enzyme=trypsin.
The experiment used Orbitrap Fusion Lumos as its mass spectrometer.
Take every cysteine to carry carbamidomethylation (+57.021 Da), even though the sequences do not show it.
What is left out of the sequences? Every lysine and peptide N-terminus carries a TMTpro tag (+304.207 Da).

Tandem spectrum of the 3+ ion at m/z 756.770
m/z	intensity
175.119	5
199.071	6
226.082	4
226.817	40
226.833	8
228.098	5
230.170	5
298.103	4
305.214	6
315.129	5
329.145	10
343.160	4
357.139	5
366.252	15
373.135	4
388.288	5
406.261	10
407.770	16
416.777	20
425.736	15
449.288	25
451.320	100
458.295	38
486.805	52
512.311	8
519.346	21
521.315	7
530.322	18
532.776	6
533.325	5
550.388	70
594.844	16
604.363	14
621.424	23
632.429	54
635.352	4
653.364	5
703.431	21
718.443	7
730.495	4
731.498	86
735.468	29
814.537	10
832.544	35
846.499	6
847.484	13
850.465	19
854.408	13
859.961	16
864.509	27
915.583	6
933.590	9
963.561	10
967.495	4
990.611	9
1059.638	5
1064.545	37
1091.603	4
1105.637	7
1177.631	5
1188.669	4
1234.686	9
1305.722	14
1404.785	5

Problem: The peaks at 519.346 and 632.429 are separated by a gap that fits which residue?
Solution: Here the gap is 113.083, a match for leucine or isoleucine (L/I) with its residue mass of 113.084.

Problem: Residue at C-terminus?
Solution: K, lysine.

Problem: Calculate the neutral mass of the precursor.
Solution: The m/z less the proton mass (1.00728), all multiplied by 3, is 2267.288 Da.

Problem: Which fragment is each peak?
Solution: 451.320 y1 +K; 550.388 y2 +V; 621.424 y3 +A; 735.468 y4 +N; 864.509 y5 +E; 406.261 b1 +T; 519.346 b2 +L; 632.429 b3 +L; 731.498 b4 +V; 832.544 b5 +T; 933.590 b6 +T; 990.611 b7 +G; 1105.637 b8 +S(fo); 1234.686 b9 +E; 1305.722 b10 +A; 1404.785 b11 +V; 718.443 y4-NH3; 846.499 y5-H2O; 847.484 y5-NH3; 814.537 b5-H2O; 915.583 b6-H2O; 315.129 ENA internal; 343.160 VEN internal; 373.135 GS(fo)EA internal; 305.214 whole tag

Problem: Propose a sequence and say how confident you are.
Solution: {"TLLVTTGS(fo)EAVENAVK": 0.90}